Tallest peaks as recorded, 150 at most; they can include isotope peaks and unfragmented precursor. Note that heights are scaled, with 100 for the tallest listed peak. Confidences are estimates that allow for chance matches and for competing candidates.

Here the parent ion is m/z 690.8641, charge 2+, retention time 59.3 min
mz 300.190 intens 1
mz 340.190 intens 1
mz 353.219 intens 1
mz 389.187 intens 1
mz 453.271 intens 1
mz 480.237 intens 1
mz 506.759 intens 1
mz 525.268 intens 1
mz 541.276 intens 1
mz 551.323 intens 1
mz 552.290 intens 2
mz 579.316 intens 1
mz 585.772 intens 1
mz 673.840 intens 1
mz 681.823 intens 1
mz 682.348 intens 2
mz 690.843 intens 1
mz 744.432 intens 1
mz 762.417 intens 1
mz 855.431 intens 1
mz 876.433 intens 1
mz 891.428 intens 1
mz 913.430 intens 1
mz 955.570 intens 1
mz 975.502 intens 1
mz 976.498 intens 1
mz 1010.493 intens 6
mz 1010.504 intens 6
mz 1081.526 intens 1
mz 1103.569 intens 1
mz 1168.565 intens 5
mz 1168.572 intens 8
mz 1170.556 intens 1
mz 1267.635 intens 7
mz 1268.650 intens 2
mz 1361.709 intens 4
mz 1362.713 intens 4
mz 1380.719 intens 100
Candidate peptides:
1. IVSAPELSGVQMK and a sodium ion in place of a proton (+21.982 Da), position not fixed by the fragments - 90%
From protein: Capsid and scaffold protein (A0A6M4B771) | Position in protein: 296-308
Fragment matches: 300.190 is b3 | 353.219 is b4-18 | 389.187 is y3-17 | 541.276 is y10(2+) | 682.348 is precursor-17(2+) | 762.417 is y7 | 876.433 is b9 | 913.430 is y8 | 975.502 is b10 | 976.498 is b10 M+1 | 1010.493 is y9 | 1081.526 is y10 | 1103.569 is b11 | 1168.565 is y11 | 1267.635 is y12 | 1380.719 is precursor

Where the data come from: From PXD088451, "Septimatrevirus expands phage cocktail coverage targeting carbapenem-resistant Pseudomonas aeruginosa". Proteolysis was carried out with trypsin. Mass spectrometer: timsTOF HT.